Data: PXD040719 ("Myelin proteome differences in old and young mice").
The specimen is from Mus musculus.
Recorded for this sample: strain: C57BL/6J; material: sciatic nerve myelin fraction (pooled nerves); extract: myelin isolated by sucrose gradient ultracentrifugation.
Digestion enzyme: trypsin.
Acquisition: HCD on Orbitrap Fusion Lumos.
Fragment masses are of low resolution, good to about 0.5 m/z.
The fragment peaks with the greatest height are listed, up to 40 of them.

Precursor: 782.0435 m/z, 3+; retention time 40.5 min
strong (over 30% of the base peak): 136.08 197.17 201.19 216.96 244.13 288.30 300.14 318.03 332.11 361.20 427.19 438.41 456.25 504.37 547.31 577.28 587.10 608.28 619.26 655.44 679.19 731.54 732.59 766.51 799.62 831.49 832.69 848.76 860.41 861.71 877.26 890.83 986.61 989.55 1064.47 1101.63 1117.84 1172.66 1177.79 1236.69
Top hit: [+43.0058]-HQADIASYQDAIQQLDSELR (confidence 65%)
Neutral mass: 2343.109 Da
Matched peaks: 288.30 is y(2) +LR, 504.37 is y(4) +SE, 619.26 is y(5) +D, 732.59 is y(6) +L, 860.41 is y(7) +Q, 1101.63 is y(9) +IQ, 1172.66 is y(10) +A, 608.28 is b(5), 766.51 is b(7) +AS, 587.10 is y(10)^2 or b(10)^2, 679.19 is b(6) or b(12)^2, 136.08 is Imm-Y